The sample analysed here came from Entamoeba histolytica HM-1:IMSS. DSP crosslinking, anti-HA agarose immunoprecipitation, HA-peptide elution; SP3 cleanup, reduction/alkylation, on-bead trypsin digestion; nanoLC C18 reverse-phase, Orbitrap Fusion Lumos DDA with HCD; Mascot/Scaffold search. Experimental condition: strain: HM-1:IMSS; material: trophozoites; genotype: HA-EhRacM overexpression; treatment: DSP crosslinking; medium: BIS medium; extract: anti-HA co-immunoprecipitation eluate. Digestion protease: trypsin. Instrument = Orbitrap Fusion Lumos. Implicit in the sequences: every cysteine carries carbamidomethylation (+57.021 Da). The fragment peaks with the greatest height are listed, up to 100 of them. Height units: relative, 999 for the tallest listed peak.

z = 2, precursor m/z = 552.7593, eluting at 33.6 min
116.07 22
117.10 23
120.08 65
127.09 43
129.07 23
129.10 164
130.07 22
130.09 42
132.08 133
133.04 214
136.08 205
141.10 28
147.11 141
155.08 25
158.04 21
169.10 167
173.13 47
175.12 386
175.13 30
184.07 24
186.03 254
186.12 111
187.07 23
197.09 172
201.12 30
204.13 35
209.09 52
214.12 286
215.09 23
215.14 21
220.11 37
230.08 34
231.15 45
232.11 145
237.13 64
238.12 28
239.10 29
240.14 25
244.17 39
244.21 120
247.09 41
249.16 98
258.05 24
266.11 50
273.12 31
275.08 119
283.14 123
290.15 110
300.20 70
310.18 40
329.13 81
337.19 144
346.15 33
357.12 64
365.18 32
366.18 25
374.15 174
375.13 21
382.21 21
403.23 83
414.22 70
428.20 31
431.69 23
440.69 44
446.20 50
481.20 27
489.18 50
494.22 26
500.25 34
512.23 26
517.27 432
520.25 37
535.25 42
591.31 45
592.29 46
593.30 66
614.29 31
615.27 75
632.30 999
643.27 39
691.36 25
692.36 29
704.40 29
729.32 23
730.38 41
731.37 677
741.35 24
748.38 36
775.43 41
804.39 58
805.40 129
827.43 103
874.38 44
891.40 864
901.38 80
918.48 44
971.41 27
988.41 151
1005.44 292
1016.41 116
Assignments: y_1 = 175.12, y_2 = 290.15, y_3 = 403.23, y_4 = 517.27, y_5 = 632.30, y_6 = 731.37, y_7 = 891.40, y_7++ = 446.20, y_8 = 1005.44, b_2 = 214.12, b_3 = 374.15, y_2-NH3 = 273.12, y_4-NH3 = 500.25, y_5-H2O = 614.29, y_5-NH3 = 615.27, y_7-NH3 = 874.38, y_8-NH3 = 988.41, y_8-H2O++ = 494.22, b_2-NH3 = 197.09, b_3-NH3 = 357.12, a_2 = 186.12, a_3 = 346.15, DN internal = 230.08, NC-CO internal = 247.09, NC internal = 275.08, CVD internal = 375.13, NCVD internal = 489.18, Imm-C(cam) = 133.04
Candidates, best first:
1) VNCVDNLDR 99%
Mods: only the fixed ones | Elemental formula: C43H73N15O17S | Monoisotopic mass: 1103.5030 Da | Intensity explained: 57% | Bond coverage: 8 of 8 | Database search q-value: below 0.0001 | Protein's organism: Entamoeba histolytica | Residues the ladder does not order: none